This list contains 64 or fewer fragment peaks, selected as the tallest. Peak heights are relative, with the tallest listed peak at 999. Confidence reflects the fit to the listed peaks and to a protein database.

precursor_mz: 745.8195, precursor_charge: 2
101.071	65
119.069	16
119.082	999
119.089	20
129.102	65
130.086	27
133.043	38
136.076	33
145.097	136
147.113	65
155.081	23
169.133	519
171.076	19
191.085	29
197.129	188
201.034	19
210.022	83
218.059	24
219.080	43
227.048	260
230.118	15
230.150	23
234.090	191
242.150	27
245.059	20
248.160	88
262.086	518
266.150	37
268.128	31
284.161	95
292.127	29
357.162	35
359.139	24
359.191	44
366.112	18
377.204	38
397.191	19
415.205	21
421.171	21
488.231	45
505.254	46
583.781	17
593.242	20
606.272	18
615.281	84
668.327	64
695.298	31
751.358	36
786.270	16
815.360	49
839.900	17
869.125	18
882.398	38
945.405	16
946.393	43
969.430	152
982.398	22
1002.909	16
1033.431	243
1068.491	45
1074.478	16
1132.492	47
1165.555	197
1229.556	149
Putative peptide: TC(+57.02)PVSMM(+15.99)YQETK
Confidence: highly likely, 95%
Monoisotopic mass: 1489.6251 Da | Error: -0.5 ppm | Share of listed intensity explained: 48% | Backbone bonds with an ion: 10 of 11 | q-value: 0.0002 | Stretches of unproven order: Y8-Q9
Fragment ions: 101.071 (imm. Q), 129.102 (y1-H2O), 130.086 (y1-NH3), 133.043 (imm. C(cam)), 136.076 (imm. Y), 147.113 (y1), 230.150 (y2-H2O), 234.090 (a2), 248.160 (y2), 262.086 (b2), 266.150 (int. PVS-H2O), 284.161 (int. PVS), 357.162 (int. C(+57.02)PV), 359.139 (b3), 359.191 (y3-H2O), 366.112 (int. SMM(+15.99)), 377.204 (y3), 421.171 (int. YQE), 488.231 (y4-NH3), 606.272 (y10-H2O++), 615.281 (y10++), 668.327 (y5), 695.298 (y11++), 751.358 (y6-CH4SO), 815.360 (y6), 882.398 (y7-CH4SO), 946.393 (y7), 969.430 (y8-CH4SO), 1033.431 (y8), 1132.492 (y9), 1165.555 (y10-CH4SO), 1229.556 (y10)

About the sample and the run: The sample analysed here came from Salmo salar. Experimental condition: material: blood serum. The proteins were cleaved with trypsin. The measurements used Q Exactive as the mass spectrometer and HCD for fragmentation.